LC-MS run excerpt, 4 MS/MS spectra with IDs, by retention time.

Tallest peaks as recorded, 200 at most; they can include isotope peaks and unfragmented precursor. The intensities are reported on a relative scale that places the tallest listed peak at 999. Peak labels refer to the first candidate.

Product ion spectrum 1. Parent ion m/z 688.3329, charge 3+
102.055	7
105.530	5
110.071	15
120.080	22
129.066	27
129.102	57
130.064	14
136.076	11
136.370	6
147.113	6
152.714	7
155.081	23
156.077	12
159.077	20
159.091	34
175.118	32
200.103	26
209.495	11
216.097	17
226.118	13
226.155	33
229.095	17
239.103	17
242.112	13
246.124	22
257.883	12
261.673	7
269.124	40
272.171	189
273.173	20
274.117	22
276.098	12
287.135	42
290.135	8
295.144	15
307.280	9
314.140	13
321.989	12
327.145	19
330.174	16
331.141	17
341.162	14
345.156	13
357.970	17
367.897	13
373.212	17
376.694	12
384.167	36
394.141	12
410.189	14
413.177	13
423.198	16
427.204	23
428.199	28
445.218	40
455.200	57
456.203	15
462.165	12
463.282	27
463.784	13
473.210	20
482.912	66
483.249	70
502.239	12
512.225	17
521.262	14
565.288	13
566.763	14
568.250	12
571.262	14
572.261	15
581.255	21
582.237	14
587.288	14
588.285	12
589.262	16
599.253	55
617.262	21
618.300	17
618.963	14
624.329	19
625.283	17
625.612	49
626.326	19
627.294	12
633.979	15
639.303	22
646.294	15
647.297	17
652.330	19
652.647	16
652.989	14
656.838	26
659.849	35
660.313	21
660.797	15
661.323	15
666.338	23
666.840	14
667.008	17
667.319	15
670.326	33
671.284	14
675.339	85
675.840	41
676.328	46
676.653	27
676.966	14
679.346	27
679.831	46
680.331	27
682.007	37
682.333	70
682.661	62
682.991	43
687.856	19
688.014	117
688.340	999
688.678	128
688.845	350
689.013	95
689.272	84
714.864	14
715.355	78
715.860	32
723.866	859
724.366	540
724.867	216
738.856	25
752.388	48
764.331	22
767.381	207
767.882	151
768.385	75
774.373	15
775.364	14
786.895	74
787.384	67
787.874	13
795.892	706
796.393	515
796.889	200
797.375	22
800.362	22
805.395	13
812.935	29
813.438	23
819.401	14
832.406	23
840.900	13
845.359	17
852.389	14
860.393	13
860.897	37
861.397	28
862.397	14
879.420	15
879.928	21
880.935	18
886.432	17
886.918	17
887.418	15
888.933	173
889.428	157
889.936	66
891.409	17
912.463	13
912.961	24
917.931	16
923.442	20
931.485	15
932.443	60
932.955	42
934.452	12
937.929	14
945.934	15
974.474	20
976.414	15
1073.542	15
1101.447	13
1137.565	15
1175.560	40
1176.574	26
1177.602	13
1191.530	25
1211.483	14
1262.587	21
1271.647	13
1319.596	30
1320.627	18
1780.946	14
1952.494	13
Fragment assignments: 102.06 -> E immonium, 129.07 -> b2, 155.08 -> int. PG, 159.08 -> int. AS, 159.09 -> W immonium, 175.12 -> y1, 200.10 -> b3, 216.10 -> int. GAS, 226.12 -> int. PGA, 242.11 -> int. GSP, 246.12 -> int. SW-CO, 269.12 -> b4-H2O, 272.17 -> y2, 273.17 -> y2 M+1, 274.12 -> int. SW, 287.14 -> b4, 327.15 -> int. ASW-H2O, 331.14 -> int. SWG, 345.16 -> int. ASW, 445.22 -> a5, 455.20 -> b5-H2O, 456.20 -> b5-H2O M+1, 473.21 -> b5, 512.23 -> b6-H2O, 599.25 -> b7-H2O, 617.26 -> b7, 618.30 -> y12-NH3++, 666.34 -> y13-H2O++, 666.84 -> y13-H2O++ M+1, 675.34 -> y13++, 675.84 -> y13++ M+1, 682.33 -> parent-H2O+++, 682.66 -> parent-H2O+++ M+1, 682.99 -> parent-H2O+++ M+2, 714.86 -> y14-H2O++, 715.36 -> y14-NH3++, 715.86 -> y14-NH3++ M+1, 723.87 -> y14++, 724.37 -> y14++ M+1, 724.87 -> y14++ M+2, 767.38 -> y15++, 767.88 -> y15++ M+1, 768.39 -> y15++ M+2, 787.38 -> y16-NH3++, 795.89 -> y16++, 796.39 -> y16++ M+1, 796.89 -> y16++ M+2, 879.93 -> y17-H2O++, 888.93 -> y17++, 889.43 -> y17++ M+1, 889.94 -> y17++ M+2, 923.44 -> y18-H2O++, 932.44 -> y18++
Call: AGASWGSPPAC[Carbamidomethyl]PGARAAPEPR
Certainty: 90%
Other possibilities: nothing close

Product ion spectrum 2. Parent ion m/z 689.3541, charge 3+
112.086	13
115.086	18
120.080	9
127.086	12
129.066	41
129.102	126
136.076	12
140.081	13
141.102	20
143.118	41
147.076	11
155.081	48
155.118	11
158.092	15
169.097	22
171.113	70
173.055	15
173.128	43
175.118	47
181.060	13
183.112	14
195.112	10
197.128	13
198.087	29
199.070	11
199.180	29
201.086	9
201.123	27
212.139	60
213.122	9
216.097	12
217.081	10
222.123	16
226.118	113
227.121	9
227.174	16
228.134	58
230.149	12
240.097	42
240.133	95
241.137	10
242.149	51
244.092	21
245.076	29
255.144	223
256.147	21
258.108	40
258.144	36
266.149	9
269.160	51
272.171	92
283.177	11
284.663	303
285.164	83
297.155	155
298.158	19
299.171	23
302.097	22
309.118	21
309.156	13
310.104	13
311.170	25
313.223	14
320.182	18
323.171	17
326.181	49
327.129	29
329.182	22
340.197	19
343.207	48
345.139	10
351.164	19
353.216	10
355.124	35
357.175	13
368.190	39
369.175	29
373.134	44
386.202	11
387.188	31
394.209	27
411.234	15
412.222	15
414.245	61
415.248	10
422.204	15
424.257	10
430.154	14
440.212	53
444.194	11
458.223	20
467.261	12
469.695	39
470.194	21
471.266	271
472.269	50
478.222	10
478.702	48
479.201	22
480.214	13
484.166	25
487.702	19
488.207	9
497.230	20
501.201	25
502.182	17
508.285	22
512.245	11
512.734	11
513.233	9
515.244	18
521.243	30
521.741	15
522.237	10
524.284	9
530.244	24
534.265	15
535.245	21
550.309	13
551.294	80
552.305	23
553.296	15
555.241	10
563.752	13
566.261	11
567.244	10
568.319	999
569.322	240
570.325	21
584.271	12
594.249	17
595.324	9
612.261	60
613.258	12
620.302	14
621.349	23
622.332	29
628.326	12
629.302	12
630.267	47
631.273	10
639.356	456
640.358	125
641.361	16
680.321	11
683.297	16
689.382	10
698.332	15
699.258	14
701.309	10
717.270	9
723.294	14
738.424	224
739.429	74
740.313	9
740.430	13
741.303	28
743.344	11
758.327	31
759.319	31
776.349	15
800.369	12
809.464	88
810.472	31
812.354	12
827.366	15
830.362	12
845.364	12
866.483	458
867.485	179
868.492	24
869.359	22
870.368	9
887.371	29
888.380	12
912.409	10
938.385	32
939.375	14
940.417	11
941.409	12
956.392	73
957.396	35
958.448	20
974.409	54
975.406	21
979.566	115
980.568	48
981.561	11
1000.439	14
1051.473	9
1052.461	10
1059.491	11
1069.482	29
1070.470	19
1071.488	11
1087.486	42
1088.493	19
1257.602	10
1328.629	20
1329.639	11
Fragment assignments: 112.09 -> R-NH3 immonium, 127.09 -> int. PG-CO, 129.07 -> int. AG, 141.10 -> int. AP-CO, 143.12 -> int. LG-CO, 155.08 -> int. PG, 158.09 -> y1-NH3, 169.10 -> int. AP, 171.11 -> int. LG, 173.06 -> int. GD, 173.13 -> int. SL-CO, 175.12 -> y1, 183.11 -> int. SL-H2O, 198.09 -> int. QS-H2O, 199.18 -> int. LL-CO, 201.09 -> int. EA, 201.12 -> int. SL, 216.10 -> int. QS, 217.08 -> int. DE-CO, 226.12 -> int. APG, 227.12 -> int. APG M+1, 227.17 -> int. LL, 228.13 -> int. GAV, 230.15 -> a2, 240.10 -> int. EQ-H2O, 240.13 -> b2-H2O, 241.14 -> b2-H2O M+1, 242.15 -> int. LGA, 244.09 -> int. AGD, 245.08 -> int. DE, 255.14 -> y2-NH3, 256.15 -> y2-NH3 M+1, 258.11 -> int. EQ, 258.14 -> b2, 272.17 -> y2, 284.66 -> y6++, 285.16 -> y6++ M+1, 297.16 -> int. APGA, 298.16 -> int. APGA M+1, 299.17 -> int. GAVA, 302.10 -> int. GDE, 311.17 -> int. KEA-H2O, 320.18 -> y7++, 326.18 -> y3-NH3, 327.13 -> int. EQS-H2O, 329.18 -> int. KEA, 343.21 -> y3, 345.14 -> int. EQS, 355.12 -> int. DEQ-H2O, 369.18 -> b3-H2O, 373.13 -> int. DEQ, 386.20 -> int. KEAG, 387.19 -> b3, 394.21 -> int. PGAAP, 414.25 -> y4, 415.25 -> y4 M+1, 430.15 -> int. GDEQ, 440.21 -> b4-H2O, 444.19 -> b8++, 458.22 -> b4, 471.27 -> y5, 472.27 -> y5 M+1, 478.70 -> b9-H2O++, 479.20 -> b9-H2O++ M+1, 487.70 -> b9++, 488.21 -> b9++ M+1, 497.23 -> b5-H2O, 515.24 -> b5, 535.25 -> b10-H2O++, 551.29 -> y6-NH3, 568.32 -> y6, 569.32 -> y6 M+1, 570.33 -> y6 M+2, 612.26 -> b6-H2O, 622.33 -> y7-NH3, 629.30 -> b12++, 630.27 -> b6, 631.27 -> b6 M+1, 639.36 -> y7, 640.36 -> y7 M+1, 641.36 -> y7 M+2, 738.42 -> y8, 739.43 -> y8 M+1, 740.43 -> y8 M+2, 741.30 -> b7-H2O, 759.32 -> b7, 809.46 -> y9, 810.47 -> y9 M+1, 866.48 -> y10, 867.49 -> y10 M+1, 868.49 -> y10 M+2, 869.36 -> b8-H2O, 870.37 -> b8-H2O M+1, 887.37 -> b8, 888.38 -> b8 M+1, 956.39 -> b9-H2O, 957.40 -> b9-H2O M+1, 974.41 -> b9, 975.41 -> b9 M+1, 979.57 -> y11, 980.57 -> y11 M+1, 1059.49 -> a10, 1069.48 -> b10-H2O, 1070.47 -> b10-NH3, 1087.49 -> b10, 1088.49 -> b10 M+1, 1257.60 -> b12, 1328.63 -> b13, 1329.64 -> b13 M+1
Call: EKEAGDEQSLLGAVAPGAAPR
Certainty: 99%
Other possibilities: nothing close

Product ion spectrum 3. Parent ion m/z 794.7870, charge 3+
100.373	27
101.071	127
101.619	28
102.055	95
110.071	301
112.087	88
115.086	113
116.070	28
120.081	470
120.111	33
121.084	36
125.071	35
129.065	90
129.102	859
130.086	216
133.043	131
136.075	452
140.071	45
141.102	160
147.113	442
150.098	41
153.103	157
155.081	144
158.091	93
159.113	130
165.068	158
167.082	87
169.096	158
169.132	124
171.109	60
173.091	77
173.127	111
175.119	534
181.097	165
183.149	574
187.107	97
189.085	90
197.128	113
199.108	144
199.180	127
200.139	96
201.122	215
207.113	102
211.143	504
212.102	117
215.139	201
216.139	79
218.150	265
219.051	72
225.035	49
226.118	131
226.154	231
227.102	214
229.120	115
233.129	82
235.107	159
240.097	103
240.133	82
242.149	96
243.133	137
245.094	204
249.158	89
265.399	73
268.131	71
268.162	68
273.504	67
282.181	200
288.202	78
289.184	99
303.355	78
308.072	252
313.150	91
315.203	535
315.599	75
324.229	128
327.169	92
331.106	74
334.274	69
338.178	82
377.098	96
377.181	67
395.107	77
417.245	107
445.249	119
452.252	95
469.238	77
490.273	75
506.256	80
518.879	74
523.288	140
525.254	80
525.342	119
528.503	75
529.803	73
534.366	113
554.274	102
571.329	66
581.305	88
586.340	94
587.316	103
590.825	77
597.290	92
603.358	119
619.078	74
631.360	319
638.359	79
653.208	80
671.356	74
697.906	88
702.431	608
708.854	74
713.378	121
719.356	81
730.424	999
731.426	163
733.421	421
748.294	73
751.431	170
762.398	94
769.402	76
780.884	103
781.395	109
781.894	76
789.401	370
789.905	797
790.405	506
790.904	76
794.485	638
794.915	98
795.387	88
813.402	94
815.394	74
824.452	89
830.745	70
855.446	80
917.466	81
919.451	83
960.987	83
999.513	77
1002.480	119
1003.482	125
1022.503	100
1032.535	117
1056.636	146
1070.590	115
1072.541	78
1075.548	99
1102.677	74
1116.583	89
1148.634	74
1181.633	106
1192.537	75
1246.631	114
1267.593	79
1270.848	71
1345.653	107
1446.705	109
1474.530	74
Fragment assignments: 101.07 -> Q immonium, 112.09 -> R-NH3 immonium, 129.10 -> y1-H2O, 130.09 -> y1-NH3, 136.08 -> Y immonium, 147.11 -> y1, 200.14 -> y2-H2O, 201.12 -> y2-NH3, 218.15 -> y2, 282.18 -> int. PIA, 289.18 -> y3, 324.23 -> int. PIL, 338.18 -> b3-NH3, 377.18 -> int. AYAA, 452.25 -> y4, 469.24 -> int. PKDQ, 506.26 -> y5-NH3, 523.29 -> y5, 534.37 -> int. PILPI, 587.32 -> int. PIAYAA, 590.83 -> b10-H2O++, 603.36 -> a5, 631.36 -> b5, 702.43 -> a6, 730.42 -> b6, 731.43 -> b6 M+1, 733.42 -> y7, 1056.64 -> y10, 1070.59 -> b9, 1181.63 -> b10-NH3
Call: RPTYLVPKDQQPILPIAYAAK
Certainty: 99%
Other possibilities: nothing close

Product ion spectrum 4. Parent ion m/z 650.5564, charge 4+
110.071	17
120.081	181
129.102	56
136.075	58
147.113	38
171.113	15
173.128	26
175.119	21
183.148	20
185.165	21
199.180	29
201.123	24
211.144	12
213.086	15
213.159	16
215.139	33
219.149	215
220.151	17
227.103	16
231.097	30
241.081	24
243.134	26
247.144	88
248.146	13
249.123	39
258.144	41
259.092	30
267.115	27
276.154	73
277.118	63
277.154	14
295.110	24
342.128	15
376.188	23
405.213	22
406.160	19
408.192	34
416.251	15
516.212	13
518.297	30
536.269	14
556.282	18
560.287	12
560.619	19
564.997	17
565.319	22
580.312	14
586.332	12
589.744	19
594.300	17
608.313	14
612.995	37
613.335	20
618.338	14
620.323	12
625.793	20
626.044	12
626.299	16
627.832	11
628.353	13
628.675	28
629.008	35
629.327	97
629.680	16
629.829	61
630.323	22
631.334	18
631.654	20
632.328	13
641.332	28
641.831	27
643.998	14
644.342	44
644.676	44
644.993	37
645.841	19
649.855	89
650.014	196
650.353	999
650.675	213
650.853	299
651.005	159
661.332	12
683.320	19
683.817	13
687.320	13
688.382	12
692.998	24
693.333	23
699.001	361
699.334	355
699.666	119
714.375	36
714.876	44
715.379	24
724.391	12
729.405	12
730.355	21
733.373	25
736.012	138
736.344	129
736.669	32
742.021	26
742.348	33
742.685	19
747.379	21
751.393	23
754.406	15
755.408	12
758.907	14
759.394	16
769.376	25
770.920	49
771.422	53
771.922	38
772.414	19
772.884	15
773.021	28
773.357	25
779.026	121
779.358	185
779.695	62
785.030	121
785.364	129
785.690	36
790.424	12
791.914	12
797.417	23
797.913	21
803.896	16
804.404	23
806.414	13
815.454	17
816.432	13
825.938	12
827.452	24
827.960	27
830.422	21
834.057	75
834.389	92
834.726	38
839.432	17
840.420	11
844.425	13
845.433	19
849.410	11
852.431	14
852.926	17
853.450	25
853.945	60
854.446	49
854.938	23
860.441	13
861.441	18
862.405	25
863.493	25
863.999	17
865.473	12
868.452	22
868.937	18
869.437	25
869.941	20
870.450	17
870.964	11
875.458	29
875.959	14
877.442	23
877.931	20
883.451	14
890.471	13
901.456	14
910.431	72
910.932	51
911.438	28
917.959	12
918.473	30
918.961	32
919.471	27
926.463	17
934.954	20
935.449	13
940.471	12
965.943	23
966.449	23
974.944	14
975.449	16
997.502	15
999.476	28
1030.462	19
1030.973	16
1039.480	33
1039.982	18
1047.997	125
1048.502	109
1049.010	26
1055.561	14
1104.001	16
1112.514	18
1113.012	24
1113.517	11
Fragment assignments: 110.07 -> H immonium, 120.08 -> F immonium, 129.10 -> y1-H2O, 147.11 -> y1, 219.15 -> a2, 220.15 -> a2 M+1, 247.14 -> b2, 248.15 -> b2 M+1, 258.14 -> y2-H2O, 276.15 -> y2, 342.13 -> int. PED, 376.19 -> b3, 406.16 -> int. FEE, 536.27 -> y13+++, 625.79 -> y20++++, 626.04 -> y20++++ M+1, 626.30 -> y20++++ M+2, 683.32 -> y11++, 683.82 -> y11++ M+1, 699.00 -> y17+++, 699.33 -> y17+++ M+1, 699.67 -> y17+++ M+2, 742.02 -> y18+++, 742.35 -> y18+++ M+1, 742.69 -> y18+++ M+2, 754.41 -> y6, 755.41 -> y6 M+1, 785.03 -> y19+++, 785.36 -> y19+++ M+1, 803.90 -> y13++, 804.40 -> y13++ M+1, 834.06 -> y20+++, 834.39 -> y20+++ M+1, 834.73 -> y20+++ M+2, 868.94 -> y14-NH3++, 869.44 -> y7, 877.44 -> y14++, 934.95 -> y15++, 935.45 -> y15++ M+1, 940.47 -> y8, 999.48 -> y16++, 1039.48 -> b17-H2O++, 1039.98 -> b17-H2O++ M+1, 1048.00 -> y17++, 1048.50 -> y17++ M+1, 1049.01 -> y17++ M+2, 1104.00 -> y18-NH3++, 1112.51 -> y18++, 1113.01 -> y18++ M+1, 1113.52 -> y18++ M+2
Call: VFEEPEDFLKHC[Carbamidomethyl]QADHLLDEK
Certainty: 99%
Other possibilities: nothing close

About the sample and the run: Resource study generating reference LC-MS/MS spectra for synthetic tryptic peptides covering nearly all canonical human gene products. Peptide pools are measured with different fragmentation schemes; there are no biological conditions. Recorded for this sample: run type: standard. These are HCD spectra. Sample: chemically synthesised peptides.